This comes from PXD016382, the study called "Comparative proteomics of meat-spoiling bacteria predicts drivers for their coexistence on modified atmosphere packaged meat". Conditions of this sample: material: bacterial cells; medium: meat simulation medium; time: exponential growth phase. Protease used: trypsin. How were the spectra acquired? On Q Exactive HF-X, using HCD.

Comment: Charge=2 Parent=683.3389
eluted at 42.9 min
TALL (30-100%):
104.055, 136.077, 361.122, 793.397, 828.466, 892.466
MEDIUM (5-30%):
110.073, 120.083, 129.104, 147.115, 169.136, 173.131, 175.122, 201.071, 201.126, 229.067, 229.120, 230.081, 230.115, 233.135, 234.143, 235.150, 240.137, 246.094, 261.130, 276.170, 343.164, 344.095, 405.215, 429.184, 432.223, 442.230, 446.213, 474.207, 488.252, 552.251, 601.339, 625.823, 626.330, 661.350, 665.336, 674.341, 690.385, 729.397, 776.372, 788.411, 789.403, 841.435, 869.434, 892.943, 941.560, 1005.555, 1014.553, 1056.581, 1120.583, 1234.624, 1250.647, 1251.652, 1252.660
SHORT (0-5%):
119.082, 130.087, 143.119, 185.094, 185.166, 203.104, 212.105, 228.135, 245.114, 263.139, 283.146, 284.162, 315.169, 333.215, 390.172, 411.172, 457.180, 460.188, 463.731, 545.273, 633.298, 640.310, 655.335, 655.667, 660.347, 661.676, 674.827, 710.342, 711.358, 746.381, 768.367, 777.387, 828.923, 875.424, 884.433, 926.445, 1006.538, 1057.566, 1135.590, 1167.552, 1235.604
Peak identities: 175.122: y1 +R; 276.170: y2 +T; 405.215: y3 +E; 552.251: y4 +M(ox); 665.336: y5 +I; 793.397: y6 +Q; 892.466: y7 +V; 1005.555: y8 +I; 1120.583: y9 +D; 1234.624: y10 +N; 246.094: b2 +MN; 361.122: b3 +D; 474.207: b4 +I; 488.252: y4-64; 601.339: y5-64; 729.397: y6-64; 776.372: y6-17; 828.466: y7-64; 1056.581: y9-64; 229.067: b2-17; 344.095: b3-17; 457.180: b4-17; 446.213: a4; 674.827: prec-17^2; 201.126: internal DI-28; 228.135: internal VQ; 229.120: internal DI; 230.081: internal ND; 233.135: internal IM(ox)-28; 261.130: internal IM(ox); 343.164: internal NDI; 390.172: internal IM(ox)E; 104.055: Imm-M
Leading candidate: MNDIVQIM(ox)ETR
Estimated confidence: 0.99
PTMs: oxidation on M8
Calculated mass: 1364.6428 Da
Matched intensity: 59%
Backbone bonds with an ion: 10 of 10
Neutral mass: 1364.663 Da
Residues the ladder does not order: none